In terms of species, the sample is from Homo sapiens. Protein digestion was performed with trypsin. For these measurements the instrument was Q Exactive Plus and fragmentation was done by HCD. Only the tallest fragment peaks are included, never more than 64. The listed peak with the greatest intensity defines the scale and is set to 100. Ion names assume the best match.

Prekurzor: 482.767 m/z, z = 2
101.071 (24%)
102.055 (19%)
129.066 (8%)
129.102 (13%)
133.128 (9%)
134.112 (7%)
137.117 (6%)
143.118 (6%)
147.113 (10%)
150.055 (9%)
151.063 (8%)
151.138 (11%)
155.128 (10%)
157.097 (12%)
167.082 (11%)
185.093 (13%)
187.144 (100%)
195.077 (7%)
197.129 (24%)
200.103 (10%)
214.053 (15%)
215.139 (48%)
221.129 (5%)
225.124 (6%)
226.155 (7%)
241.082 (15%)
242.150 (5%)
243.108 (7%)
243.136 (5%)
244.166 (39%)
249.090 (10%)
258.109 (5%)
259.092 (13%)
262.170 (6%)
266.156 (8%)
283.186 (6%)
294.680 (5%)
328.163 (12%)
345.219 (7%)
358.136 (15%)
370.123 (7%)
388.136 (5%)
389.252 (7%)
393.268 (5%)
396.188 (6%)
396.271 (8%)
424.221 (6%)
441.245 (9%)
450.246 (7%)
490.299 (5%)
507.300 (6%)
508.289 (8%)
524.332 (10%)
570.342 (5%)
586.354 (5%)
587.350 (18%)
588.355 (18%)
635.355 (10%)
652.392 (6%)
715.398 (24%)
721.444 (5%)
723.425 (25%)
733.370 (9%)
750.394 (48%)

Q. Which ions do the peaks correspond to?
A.
immonium Q 101.07
immonium E 102.06
y1-H2O+ 133.13
y1-NH3+ 134.11
y1+ 151.14
a2+ 187.14
b2-H2O+ 197.13
b2+ 215.14
y2-H2O+ 262.17
NQD internal 358.14
y3+ 393.27
y4+ 508.29
y6-NH3+ 733.37
y6+ 750.39

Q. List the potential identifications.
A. TLNQDIEK[+4.0251]
Reliability: 98%
Next best: none found

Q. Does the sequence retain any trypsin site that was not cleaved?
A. No.